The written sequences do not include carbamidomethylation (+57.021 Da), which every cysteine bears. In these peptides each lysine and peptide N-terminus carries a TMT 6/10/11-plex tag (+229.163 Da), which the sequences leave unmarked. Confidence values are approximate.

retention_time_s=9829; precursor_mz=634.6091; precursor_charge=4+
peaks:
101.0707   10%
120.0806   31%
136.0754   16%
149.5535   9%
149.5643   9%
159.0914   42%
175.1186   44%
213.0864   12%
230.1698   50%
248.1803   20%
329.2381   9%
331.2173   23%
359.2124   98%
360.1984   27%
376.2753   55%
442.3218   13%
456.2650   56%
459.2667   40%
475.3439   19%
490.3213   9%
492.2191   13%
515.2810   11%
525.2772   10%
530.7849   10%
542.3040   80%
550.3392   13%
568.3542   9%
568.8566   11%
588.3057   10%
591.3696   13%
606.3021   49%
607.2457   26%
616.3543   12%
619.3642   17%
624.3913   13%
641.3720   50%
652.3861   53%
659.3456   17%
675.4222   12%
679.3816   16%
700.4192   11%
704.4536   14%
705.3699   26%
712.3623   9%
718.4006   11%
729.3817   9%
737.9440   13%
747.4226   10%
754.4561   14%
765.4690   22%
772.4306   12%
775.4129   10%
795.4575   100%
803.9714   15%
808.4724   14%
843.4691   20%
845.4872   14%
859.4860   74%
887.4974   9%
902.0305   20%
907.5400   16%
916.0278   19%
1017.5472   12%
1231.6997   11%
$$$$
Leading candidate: EPPVLITRPLEDQLVM[Oxidation]VGQR - 99%
Modifications: oxidation on M16
Molecular formula: C109[13C]4H192N29[15N]O33S
Calculated mass: 2534.4093 Da
Explained intensity: 58%
Cleavages seen: 13 of 19
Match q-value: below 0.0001
Precursor neutral mass: 2534.407 Da
Fragment matches: y1 +R 175.1186; y3 +GQ 360.1984; y4 +V 459.2667; y5 +M[Oxidation] 606.3021; y6 +V 705.3699; b1 +E 359.2124; b2 +P 456.2650; b4 +PV 652.3861; b5 +L 765.4690; b8++ +ITR 568.3542; b11++ +PLE 737.9440; b12++ +D 795.4575; b13++ +Q 859.4860; b14++ +L 916.0278; y5-CH4SO 542.3040; y6-CH4SO 641.3720; y7-CH4SO 754.4561; a1 331.2173; a4 624.3913; imm Q 101.0707; whole tag 230.1698; b8++ 13C 568.8566

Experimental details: Species of origin: Sus scrofa domesticus. Sample conditions: strain: Large White; material: myocardial tissue. The peptides result from digestion with trypsin. The measurements used Orbitrap Fusion as the mass spectrometer and HCD for fragmentation.